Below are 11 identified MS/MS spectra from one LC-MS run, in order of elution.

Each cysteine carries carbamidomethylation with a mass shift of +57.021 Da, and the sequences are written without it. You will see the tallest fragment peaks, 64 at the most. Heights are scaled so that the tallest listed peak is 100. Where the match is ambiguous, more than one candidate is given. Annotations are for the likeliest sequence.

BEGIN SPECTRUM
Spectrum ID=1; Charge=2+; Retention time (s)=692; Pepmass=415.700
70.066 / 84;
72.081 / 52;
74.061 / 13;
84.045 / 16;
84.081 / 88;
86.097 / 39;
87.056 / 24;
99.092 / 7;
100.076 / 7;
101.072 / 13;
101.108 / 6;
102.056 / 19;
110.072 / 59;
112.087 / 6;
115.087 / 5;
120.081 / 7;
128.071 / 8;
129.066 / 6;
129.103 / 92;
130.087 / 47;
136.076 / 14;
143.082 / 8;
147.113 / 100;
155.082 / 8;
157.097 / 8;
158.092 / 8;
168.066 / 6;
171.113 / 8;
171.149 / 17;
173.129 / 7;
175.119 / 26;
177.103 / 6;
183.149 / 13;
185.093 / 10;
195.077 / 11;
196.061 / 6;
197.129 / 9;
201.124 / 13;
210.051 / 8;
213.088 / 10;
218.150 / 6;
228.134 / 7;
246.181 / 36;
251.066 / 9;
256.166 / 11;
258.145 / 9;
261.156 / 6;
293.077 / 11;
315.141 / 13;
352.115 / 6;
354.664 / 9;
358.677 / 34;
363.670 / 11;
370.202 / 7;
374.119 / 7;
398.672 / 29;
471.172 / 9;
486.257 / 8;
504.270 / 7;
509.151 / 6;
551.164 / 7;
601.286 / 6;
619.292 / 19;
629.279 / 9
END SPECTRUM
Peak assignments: 147.113 = y1; 129.103 = y1-H2O; 84.081 = imm. K-NH3; 70.066 = imm. P; 72.081 = imm. V; 130.087 = y1-NH3; 246.181 = y2; 358.677 = y6++; 87.056 = a1; 102.056 = imm. E; 619.292 = y5; 84.045 = imm. E-H2O; 195.077 = b2-NH3; 471.172 = PDEE internal; 486.257 = y4-H2O; 504.270 = y4; 374.119 = DEE internal; 101.108 = imm. K; 601.286 = y5-H2O
Call: NPDEEVK - very strong
Modifications: none
Intensity explained: 57%
Backbone bonds with an ion: 5 of 6

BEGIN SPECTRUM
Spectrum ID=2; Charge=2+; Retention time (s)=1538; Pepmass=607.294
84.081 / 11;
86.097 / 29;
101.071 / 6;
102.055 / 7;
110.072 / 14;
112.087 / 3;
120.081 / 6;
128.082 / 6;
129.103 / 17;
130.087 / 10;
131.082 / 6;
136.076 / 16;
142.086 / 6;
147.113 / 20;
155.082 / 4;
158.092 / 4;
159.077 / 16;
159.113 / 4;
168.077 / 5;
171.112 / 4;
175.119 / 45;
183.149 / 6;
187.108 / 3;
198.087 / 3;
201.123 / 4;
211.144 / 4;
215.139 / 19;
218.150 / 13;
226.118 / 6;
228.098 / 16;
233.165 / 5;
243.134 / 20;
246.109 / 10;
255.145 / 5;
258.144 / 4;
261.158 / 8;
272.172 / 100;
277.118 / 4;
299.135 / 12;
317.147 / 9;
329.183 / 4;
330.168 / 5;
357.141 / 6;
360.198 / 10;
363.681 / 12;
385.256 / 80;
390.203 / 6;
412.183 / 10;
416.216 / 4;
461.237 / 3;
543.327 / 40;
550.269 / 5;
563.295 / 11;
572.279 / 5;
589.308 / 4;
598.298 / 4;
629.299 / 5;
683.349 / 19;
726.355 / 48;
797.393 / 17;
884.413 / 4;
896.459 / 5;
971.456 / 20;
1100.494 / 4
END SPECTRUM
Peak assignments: 726.355 = y7; 175.119 = y1; 86.097 = imm. L/I; 243.134 = b2; 971.456 = y10; 215.139 = a2; 797.393 = y8; 228.098 = SSA-H2O internal; 363.681 = y7++; 360.198 = y3; 246.109 = SSA internal; 102.055 = imm. E; 226.118 = APG internal; 629.299 = y6; 572.279 = y5; 330.168 = b3; 1100.494 = y11; 598.298 = prec-H2O++; 884.413 = y9; 158.092 = y1-NH3; 112.087 = imm. R-NH3
Call: IESSAPGPDANR - very strong
Modifications: none
Intensity explained: 36%
Backbone bonds with an ion: 9 of 11

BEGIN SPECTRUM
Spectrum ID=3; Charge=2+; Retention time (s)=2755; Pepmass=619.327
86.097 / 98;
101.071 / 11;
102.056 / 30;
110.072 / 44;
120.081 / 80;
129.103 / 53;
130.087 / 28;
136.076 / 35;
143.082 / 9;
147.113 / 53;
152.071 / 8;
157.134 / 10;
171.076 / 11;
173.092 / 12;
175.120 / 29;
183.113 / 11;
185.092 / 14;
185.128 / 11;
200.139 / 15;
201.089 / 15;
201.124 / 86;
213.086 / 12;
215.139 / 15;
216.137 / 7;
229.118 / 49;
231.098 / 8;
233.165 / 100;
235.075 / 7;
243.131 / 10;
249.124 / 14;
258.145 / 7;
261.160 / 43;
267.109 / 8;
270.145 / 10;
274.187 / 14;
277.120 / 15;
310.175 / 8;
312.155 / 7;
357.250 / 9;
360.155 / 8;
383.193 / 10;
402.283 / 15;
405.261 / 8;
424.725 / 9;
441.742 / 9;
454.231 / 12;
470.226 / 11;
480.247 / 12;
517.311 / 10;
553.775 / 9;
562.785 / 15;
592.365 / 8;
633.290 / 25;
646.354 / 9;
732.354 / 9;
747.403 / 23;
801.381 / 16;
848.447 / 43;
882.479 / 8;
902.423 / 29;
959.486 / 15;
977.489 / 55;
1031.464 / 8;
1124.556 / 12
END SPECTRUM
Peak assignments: 233.165 = a2; 86.097 = imm. L/I; 120.081 = imm. F; 977.489 = y8; 147.113 = y1; 129.103 = y1-H2O; 261.160 = b2; 848.447 = y7; 102.056 = imm. E; 130.087 = y1-NH3; 747.403 = y6; 959.486 = y8-H2O; 402.283 = y3; 277.120 = FE internal; 562.785 = y9++; 249.124 = FE-CO internal; 1124.556 = y9; 213.086 = ET-H2O internal; 480.247 = y8-H2O++; 517.311 = y4; 646.354 = y5; 553.775 = y9-H2O++; 424.725 = y7++; 231.098 = ET internal
Call: LFETTEDRVK - very strong
Modifications: none
Intensity explained: 55%
Backbone bonds with an ion: 8 of 9

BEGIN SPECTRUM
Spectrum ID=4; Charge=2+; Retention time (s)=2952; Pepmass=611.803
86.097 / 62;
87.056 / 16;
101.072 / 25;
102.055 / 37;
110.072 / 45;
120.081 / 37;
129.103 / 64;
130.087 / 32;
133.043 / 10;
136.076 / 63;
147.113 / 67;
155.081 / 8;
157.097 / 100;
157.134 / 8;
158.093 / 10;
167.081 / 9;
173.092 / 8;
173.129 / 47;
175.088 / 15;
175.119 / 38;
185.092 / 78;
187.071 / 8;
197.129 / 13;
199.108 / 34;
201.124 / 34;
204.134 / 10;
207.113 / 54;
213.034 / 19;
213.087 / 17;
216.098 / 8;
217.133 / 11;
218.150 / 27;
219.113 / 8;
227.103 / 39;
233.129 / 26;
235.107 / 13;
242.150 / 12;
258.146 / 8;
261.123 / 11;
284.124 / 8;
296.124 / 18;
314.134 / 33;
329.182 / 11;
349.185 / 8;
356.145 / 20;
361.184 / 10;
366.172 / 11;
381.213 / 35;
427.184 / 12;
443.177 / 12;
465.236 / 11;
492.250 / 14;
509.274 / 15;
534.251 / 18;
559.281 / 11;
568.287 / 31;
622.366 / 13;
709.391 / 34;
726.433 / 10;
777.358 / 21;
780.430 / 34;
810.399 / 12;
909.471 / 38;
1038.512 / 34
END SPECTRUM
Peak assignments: 157.097 = a2; 185.092 = b2; 147.113 = y1; 129.103 = y1-H2O; 136.076 = imm. Y; 86.097 = imm. L/I; 207.113 = YA-CO internal; 227.103 = PE internal; 909.471 = y8; 102.055 = imm. E; 381.213 = y3; 199.108 = PE-CO internal; 1038.512 = y9; 201.124 = y2-NH3; 780.430 = y7; 709.391 = y6; 314.134 = b3; 130.087 = y1-NH3; 568.287 = y10++; 218.150 = y2; 101.072 = imm. Q; 356.145 = PEE internal; 296.124 = b3-H2O; 509.274 = y4; 492.250 = y4-NH3; 235.107 = YA internal; 242.150 = LQ internal; 427.184 = PEEA internal; 443.177 = b4; 559.281 = y10-H2O++; 329.182 = SLQ internal; 167.081 = b2-H2O
Call: SPEEASLQYAK - very strong
Modifications: none
Intensity explained: 69%
Backbone bonds with an ion: 9 of 10

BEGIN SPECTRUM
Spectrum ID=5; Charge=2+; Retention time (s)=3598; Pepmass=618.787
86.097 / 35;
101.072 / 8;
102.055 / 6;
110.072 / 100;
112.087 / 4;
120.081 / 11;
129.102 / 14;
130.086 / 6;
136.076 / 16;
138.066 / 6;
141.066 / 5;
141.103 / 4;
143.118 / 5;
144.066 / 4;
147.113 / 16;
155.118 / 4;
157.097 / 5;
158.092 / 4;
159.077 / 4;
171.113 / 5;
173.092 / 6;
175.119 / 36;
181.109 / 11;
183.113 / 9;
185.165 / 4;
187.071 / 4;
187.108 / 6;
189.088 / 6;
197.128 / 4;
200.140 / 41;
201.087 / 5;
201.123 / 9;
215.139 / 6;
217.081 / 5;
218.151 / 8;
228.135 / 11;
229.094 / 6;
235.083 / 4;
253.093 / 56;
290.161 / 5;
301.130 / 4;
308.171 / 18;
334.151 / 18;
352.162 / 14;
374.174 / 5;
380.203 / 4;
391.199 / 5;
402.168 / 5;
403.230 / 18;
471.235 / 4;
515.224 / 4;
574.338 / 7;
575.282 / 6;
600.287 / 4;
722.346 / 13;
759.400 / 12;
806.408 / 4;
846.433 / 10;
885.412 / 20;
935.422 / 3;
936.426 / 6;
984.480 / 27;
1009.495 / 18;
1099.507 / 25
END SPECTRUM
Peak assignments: 110.072 = imm. H; 253.093 = b2; 175.119 = y1; 984.480 = y8; 1099.507 = y9; 885.412 = y7; 334.151 = b3-H2O; 403.230 = y3; 136.076 = imm. Y; 352.162 = b3; 722.346 = y6; 120.081 = imm. F; 102.055 = imm. E; 575.282 = y5; 235.083 = b2-H2O; 112.087 = imm. R-NH3; 515.224 = b4; 158.092 = y1-NH3
Call: HDVYFGDVER - very strong
Modifications: none
Intensity explained: 51%
Backbone bonds with an ion: 7 of 9

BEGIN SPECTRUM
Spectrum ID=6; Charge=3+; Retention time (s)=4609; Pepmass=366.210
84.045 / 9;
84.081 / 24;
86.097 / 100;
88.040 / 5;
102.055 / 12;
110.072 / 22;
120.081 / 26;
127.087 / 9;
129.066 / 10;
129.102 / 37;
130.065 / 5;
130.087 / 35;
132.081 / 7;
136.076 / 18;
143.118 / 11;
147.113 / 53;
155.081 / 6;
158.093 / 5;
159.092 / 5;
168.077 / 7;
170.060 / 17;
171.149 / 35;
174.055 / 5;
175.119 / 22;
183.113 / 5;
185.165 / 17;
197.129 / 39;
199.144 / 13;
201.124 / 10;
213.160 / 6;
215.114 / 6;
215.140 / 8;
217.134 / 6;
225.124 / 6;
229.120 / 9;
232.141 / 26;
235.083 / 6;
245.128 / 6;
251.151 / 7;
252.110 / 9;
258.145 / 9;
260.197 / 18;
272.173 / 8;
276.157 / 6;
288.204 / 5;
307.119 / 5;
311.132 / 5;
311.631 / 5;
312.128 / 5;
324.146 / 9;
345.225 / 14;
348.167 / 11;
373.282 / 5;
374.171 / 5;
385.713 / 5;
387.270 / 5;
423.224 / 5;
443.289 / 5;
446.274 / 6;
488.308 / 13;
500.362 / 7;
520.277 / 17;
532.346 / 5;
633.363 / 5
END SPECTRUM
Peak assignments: 86.097 = imm. L/I; 147.113 = y1; 129.102 = y1-H2O; 130.087 = y1-NH3; 120.081 = imm. F; 84.081 = imm. K-NH3; 110.072 = imm. H; 520.277 = y4; 185.165 = a2; 102.055 = imm. E; 84.045 = imm. E-H2O; 258.145 = y2-H2O; 213.160 = b2; 276.157 = y2; 385.713 = y6++; 374.171 = PFE internal; 633.363 = y5; 423.224 = y3
Call: VLNHLPFEK - very strong
Modifications: none
Intensity explained: 46%
Backbone bonds with an ion: 7 of 8

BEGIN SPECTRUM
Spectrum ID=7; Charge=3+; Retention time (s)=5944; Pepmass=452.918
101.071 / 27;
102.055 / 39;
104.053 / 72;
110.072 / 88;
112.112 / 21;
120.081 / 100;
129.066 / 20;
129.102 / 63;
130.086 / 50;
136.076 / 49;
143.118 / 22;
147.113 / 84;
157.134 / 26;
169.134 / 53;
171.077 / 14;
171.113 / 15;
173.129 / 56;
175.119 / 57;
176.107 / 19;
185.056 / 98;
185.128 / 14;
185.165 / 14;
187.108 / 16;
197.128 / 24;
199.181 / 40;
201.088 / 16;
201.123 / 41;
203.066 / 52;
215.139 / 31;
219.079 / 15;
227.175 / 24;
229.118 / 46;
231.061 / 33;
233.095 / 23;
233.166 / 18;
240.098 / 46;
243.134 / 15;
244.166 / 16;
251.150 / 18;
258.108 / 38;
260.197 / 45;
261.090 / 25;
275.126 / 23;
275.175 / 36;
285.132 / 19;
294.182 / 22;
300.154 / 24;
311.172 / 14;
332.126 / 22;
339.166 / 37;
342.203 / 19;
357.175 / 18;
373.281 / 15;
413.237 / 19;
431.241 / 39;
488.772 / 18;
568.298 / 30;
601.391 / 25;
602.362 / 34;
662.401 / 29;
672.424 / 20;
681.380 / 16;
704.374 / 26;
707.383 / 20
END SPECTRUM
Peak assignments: 147.113 = y1; 129.102 = y1-H2O; 130.086 = y1-NH3; 240.098 = b2-H2O; 260.197 = y2; 102.055 = a1; 258.108 = b2; 339.166 = b3-H2O; 101.071 = imm. Q; 601.391 = y5; 672.424 = y6; 357.175 = b3; 373.281 = y3
Call: EQVEQAADIIIK - very strong
Modifications: none
Intensity explained: 24%
Backbone bonds with an ion: 7 of 11

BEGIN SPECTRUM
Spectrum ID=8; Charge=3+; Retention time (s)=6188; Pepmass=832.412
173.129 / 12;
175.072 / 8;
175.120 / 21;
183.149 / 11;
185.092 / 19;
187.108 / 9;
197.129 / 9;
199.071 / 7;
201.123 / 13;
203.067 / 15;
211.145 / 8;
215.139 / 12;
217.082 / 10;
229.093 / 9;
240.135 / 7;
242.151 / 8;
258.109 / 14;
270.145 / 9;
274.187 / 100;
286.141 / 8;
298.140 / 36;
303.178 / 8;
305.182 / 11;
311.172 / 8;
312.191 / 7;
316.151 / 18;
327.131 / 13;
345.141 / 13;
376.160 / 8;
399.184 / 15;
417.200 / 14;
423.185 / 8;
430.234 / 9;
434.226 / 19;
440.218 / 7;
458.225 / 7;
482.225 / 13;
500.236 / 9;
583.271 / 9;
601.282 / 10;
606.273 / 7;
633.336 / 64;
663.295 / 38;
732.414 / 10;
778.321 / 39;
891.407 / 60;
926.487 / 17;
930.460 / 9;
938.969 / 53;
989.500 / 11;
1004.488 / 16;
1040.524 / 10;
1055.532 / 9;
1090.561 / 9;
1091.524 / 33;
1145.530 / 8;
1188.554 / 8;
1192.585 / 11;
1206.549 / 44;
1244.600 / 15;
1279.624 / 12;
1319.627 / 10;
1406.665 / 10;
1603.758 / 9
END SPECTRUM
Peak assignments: 274.187 = y2; 633.336 = y5; 938.969 = y17++; 298.140 = b3-H2O; 175.120 = y1; 316.151 = b3; 926.487 = y8; 399.184 = b4-H2O; 203.067 = b2; 417.200 = b4; 201.123 = SL internal; 1279.624 = y11; 173.129 = SL-CO internal; 215.139 = LT internal; 183.149 = PI-CO internal; 1192.585 = y10; 989.500 = y18++; 601.282 = b6-H2O; 732.414 = y6; 1055.532 = y9; 197.129 = VP internal; 430.234 = ITTN internal; 500.236 = b5-H2O; 211.145 = PI internal; 175.072 = a2; 312.191 = TPI internal
Call: DSLTTTPITTNASHEGHVPFDVR - very strong
Modifications: none
Intensity explained: 49%
Backbone bonds with an ion: 13 of 22

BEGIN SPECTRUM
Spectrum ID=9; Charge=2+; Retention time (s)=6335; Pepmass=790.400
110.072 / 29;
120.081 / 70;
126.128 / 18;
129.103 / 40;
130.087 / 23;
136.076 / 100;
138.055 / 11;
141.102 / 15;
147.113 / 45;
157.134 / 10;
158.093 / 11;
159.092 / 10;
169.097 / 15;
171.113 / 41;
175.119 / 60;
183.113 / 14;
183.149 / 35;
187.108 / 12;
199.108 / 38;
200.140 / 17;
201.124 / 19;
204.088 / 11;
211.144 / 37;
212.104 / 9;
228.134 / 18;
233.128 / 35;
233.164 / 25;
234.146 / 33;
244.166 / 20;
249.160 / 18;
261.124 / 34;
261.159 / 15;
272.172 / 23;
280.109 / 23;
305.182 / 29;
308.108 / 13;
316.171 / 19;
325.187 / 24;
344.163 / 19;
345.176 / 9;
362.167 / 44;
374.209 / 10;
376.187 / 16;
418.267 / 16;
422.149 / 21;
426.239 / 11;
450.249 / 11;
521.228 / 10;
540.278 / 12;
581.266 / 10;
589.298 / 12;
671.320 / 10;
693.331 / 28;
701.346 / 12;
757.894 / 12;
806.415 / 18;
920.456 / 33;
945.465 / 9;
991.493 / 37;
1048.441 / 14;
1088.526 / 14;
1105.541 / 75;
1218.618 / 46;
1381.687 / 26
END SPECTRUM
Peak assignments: 136.076 = imm. Y; 1105.541 = y9; 120.081 = imm. F; 175.119 = y1; 1218.618 = y10; 362.167 = b3; 171.113 = a2; 199.108 = b2; 991.493 = y8; 233.128 = PY-CO internal; 261.124 = PY internal; 920.456 = y7; 693.331 = y5; 1381.687 = y11; 344.163 = b3-H2O; 806.415 = y6; 228.134 = LN internal; 200.140 = LN-CO internal; 589.298 = b5; 450.249 = y3; 158.093 = y1-NH3; 374.209 = PYL internal
Call: TPYLNANINEFQR - very strong
Modifications: none
Intensity explained: 50%
Backbone bonds with an ion: 9 of 12

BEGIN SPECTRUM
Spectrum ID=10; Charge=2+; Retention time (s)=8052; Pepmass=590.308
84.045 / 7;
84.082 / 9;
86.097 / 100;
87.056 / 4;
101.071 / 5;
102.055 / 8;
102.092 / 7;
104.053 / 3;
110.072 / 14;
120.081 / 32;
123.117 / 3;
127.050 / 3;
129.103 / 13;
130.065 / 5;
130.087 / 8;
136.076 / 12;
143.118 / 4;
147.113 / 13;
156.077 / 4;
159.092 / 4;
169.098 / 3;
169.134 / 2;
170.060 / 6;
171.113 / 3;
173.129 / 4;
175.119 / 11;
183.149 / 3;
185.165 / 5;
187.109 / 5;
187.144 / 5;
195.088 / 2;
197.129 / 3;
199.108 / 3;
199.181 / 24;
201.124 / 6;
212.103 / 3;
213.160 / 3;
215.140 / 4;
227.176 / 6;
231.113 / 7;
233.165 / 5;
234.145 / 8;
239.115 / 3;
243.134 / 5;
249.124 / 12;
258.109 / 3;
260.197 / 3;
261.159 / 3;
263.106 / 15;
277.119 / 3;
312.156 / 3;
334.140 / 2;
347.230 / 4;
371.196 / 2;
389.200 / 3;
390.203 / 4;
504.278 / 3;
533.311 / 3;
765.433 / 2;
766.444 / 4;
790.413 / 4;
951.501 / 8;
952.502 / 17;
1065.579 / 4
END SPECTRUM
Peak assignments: 86.097 = imm. L/I; 120.081 = imm. F; 129.103 = y1-H2O; 147.113 = y1; 249.124 = a2; 84.082 = imm. K-NH3; 130.087 = y1-NH3; 234.145 = y2; 102.055 = a1; 84.045 = imm. E-H2O; 201.124 = LS internal; 243.134 = LE internal; 233.165 = FL-CO internal; 101.071 = imm. Q; 390.203 = b3; 215.140 = LE-CO internal; 173.129 = LS-CO internal; 159.092 = imm. W; 790.413 = y6; 347.230 = y3; 277.119 = b2; 261.159 = FL internal; 533.311 = y4; 258.109 = EQ internal; 371.196 = LEQ internal
Call: EFLEQWLSK - very strong
Modifications: none
Intensity explained: 55%
Backbone bonds with an ion: 6 of 8

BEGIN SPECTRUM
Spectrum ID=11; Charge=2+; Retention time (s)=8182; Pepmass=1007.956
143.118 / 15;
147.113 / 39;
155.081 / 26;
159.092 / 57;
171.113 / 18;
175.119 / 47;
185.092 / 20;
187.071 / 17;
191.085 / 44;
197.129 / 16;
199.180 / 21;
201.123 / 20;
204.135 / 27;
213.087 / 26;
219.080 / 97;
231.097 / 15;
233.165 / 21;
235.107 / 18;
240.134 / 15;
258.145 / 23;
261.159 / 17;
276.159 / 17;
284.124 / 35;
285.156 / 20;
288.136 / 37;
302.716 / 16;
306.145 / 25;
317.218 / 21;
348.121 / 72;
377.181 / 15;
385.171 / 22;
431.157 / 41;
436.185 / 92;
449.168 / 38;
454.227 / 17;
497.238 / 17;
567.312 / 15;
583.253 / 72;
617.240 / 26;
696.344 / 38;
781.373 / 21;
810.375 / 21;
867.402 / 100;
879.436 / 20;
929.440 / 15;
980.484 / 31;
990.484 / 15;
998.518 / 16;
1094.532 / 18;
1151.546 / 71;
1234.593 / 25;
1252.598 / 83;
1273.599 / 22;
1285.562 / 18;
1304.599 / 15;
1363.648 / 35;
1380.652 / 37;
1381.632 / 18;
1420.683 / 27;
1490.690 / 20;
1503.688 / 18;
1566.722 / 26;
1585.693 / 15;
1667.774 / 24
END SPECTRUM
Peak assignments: 867.402 = y7; 219.080 = b2; 436.185 = y3; 1252.598 = y11; 348.121 = b3; 583.253 = y4; 1151.546 = y10; 159.092 = imm. W; 191.085 = a2; 431.157 = b4-H2O; 147.113 = y1; 449.168 = b4; 696.344 = y5; 1380.652 = y12; 1363.648 = y12-NH3; 284.124 = b3-CH4SO; 980.484 = y8; 617.240 = b5-H2O; 213.087 = ET-H2O internal; 155.081 = b2-CH4SO; 1566.722 = y13; 1234.593 = y11-H2O; 1667.774 = y14; 258.145 = y2-H2O; 385.171 = b4-CH4SO; 233.165 = LF-CO internal; 810.375 = y6; 285.156 = GNI internal; 1094.532 = y9; 171.113 = IG internal; 261.159 = LF internal; 276.159 = y2; 231.097 = ET internal; 143.118 = IG-CO internal
Call: M(ox)AETWQTGNIGNLFCEK - very strong
Modifications: oxidation on M1
Intensity explained: 69%
Backbone bonds with an ion: 15 of 16

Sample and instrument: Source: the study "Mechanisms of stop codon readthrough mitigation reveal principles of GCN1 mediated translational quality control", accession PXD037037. The study's record names Caenorhabditis elegans and Homo sapiens. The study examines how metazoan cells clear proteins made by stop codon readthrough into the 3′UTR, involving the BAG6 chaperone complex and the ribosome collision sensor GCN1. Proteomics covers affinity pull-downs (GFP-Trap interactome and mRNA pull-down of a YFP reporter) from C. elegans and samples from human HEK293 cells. The peptides result from digestion with trypsin. Precursors were fragmented using HCD; instrument: Q Exactive HF.